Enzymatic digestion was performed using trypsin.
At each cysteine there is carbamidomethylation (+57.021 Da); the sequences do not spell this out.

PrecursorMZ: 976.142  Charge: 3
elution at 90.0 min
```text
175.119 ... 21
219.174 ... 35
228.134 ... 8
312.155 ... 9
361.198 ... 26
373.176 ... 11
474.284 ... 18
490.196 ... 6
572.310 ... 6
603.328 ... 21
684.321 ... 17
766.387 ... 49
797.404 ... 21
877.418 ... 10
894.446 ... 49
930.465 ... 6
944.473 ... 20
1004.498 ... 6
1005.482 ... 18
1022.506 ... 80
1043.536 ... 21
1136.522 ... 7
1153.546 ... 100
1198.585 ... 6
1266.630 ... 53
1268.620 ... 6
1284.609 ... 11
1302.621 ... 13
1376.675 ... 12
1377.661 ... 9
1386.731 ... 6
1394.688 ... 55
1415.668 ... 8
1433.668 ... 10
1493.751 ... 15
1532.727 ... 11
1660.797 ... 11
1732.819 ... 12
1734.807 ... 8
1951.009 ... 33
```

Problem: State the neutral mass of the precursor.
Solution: Applying (m/z − 1.00728) × 3 yields 2925.404 Da.

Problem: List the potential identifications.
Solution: DKEPDVLFVGDSMVQLMQQYEIWR (0.99)

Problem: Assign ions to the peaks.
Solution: 175.119 [y(1)]; 361.198 [y(2)]; 474.284 [y(3)]; 603.328 [y(4)]; 766.387 [y(5)]; 894.446 [y(6)]; 1022.506 [y(7)]; 1153.546 [y(8)]; 1266.630 [y(9)]; 1394.688 [y(10)]; 1493.751 [y(11)]; 373.176 [b(3)]; 684.321 [b(6)]; 797.404 [b(7)]; 944.473 [b(8)]; 1043.536 [b(9)]; 1302.621 [b(12)]; 1433.668 [b(13)]; 1532.727 [b(14)]; 1660.797 [b(15)]; 877.418 [y(6)-NH3]; 1004.498 [y(7)-H2O]; 1005.482 [y(7)-NH3]; 1136.522 [y(8)-NH3]; 1377.661 [y(10)-NH3]; 1268.620 [y(21)-H2O^2+]; 1284.609 [b(12)-H2O]; 228.134 [internal-VQ]; 312.155 [internal-PDV]; 572.310 [internal-PDVLF]

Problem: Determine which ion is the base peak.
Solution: The peak at m/z 1153.546 comes from y(8), that is, the last 8 residues (MQQYEIWR), charge 1+.